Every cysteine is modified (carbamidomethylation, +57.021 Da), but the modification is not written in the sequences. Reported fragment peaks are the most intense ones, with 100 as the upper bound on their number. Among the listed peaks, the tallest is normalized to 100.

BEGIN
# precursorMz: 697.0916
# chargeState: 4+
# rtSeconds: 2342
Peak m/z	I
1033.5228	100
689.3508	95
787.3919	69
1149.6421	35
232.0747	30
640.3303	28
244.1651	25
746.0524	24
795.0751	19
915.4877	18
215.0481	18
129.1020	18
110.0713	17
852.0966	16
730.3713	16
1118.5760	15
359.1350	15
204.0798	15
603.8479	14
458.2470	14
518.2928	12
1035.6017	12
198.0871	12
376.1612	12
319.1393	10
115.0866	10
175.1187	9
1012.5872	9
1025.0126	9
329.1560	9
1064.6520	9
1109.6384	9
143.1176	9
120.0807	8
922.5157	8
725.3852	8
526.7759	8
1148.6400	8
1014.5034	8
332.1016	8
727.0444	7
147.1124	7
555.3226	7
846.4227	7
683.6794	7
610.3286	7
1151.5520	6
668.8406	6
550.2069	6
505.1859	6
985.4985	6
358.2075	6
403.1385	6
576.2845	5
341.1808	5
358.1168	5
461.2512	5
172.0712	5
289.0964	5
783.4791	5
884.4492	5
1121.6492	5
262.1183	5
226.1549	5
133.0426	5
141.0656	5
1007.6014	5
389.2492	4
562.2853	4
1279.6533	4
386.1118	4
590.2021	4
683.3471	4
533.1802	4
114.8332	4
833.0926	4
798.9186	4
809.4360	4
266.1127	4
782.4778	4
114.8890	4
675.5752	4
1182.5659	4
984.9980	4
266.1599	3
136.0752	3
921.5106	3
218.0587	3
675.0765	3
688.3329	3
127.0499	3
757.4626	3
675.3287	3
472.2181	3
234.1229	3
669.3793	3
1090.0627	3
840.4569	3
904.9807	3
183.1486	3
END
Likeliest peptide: ACGNFGIPCELRVTSAHKGPDETLR
Confidence in the match: confident, 99%
Modified residues: only the fixed ones | Elemental formula: C117H189N37O38S2 | Calculated mass: 2784.3436 Da | Error: -2.2 ppm | Explained intensity: 58% | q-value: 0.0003 | Protein: Bifunctional phosphoribosylaminoimidazole carboxylase/phosphoribosylaminoimidazole succinocarboxamide synthetase (PAICS, P22234) | Location: 287-311 | Observed mass: 2784.337 Da
Marked peaks: 110.0713 immonium H | 120.0807 immonium F | 133.0426 immonium C(cam) | 172.0712 int GN | 175.1187 y1 | 204.0798 a2 | 218.0587 int CG | 232.0747 b2 | 234.1229 int NF-CO | 262.1183 int NF | 266.1599 int HK | 289.0964 b3 | 319.1393 int GNF | 332.1016 int CGN | 376.1612 int GNFG | 386.1118 b4-NH3 | 389.2492 y3 | 403.1385 b4 | 458.2470 y8 2+ | 518.2928 y4 | 526.7759 y9 2+ | 533.1802 b5-NH3 | 550.2069 b5 | 590.2021 b6-NH3 | 689.3508 y18 3+ | 727.0444 y19 3+ | 730.3713 y6 | 746.0524 y20 3+ | 787.3919 y7 | 795.0751 y21 3+ | 833.0926 y22 3+ | 840.4569 y15 2+ | 852.0966 y23 3+ | 904.9807 y16 2+ | 915.4877 y8 | 984.9980 y17 2+ | 985.4985 y17 2+ 13C | 1025.0126 y18-NH3 2+ | 1033.5228 y18 2+ | 1090.0627 y19 2+ | 1118.5760 y20 2+
Probably mixed in: GRDPALPTLLNPK (2+, m/z 696.40): 147.1124 y1 | 244.1651 y2 | 329.1560 b3 | 358.2075 y3 | 610.3286 b6 | 782.4778 y7 | 921.5106 b9 | 1148.6400 b11

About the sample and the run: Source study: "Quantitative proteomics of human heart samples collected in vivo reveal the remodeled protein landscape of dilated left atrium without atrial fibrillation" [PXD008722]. The sample analysed here came from Homo sapiens. Sample details: material: right atrium biopsy; clinical group: mitral valve regurgitation; fraction: 12. The peptides result from digestion with trypsin. MS/MS on Q Exactive, fragmentation by HCD.